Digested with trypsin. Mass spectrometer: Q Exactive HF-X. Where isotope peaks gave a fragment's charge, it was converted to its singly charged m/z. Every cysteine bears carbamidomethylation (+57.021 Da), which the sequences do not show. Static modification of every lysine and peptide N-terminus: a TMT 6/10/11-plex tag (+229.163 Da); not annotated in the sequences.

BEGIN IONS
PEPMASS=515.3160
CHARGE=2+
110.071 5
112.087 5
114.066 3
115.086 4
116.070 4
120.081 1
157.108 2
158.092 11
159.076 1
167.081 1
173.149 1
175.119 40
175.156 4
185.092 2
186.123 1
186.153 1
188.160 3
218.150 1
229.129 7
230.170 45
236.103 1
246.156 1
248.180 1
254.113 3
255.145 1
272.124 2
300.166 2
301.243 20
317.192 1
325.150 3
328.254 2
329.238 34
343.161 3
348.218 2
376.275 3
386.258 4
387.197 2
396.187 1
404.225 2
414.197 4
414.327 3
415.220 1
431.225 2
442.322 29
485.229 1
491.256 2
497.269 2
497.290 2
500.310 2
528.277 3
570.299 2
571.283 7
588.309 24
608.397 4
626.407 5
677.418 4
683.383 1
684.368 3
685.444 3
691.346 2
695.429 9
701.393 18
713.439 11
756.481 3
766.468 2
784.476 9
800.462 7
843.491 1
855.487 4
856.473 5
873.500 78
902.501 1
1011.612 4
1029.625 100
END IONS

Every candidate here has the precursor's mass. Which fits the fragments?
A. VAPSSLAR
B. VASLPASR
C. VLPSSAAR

C (VLPSSAAR).

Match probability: 99%
Annotated peaks: parent+ 1029.625 | cleaved tag 230.170 | y1+ 175.119 | b1+ 329.238 | b2+ 442.322 | y6+ 588.309 | a1+ 301.243 | y7+ 701.393 | b5+ 713.439 | y1-NH3+ 158.092 | b6+ 784.476 | b5-H2O+ 695.429 | y2-NH3+ 229.129 | y6-NH3+ 571.283 | b4+ 626.407 | Imm-R-NH3 112.087 | b4-H2O+ 608.397 | internal PSSAA 414.197 | a5+ 685.444 | a6+ 756.481 | y7-NH3+ 684.368 | internal PSSA 343.161 | a2+ 414.327 | internal PSS-H2O 254.113 | y3-NH3+ 300.166 | internal PSS 272.124 | y5+ 491.256 | internal PS 185.092 | y6-H2O+ 570.299 | y4+ 404.225 | y4-NH3+ 387.197 | y1-H2O+ 157.108 | b6-H2O+ 766.468 | y3+ 317.192 | y2+ 246.156 | internal SA 159.076 | y7-H2O+ 683.383 | internal PS-H2O 167.081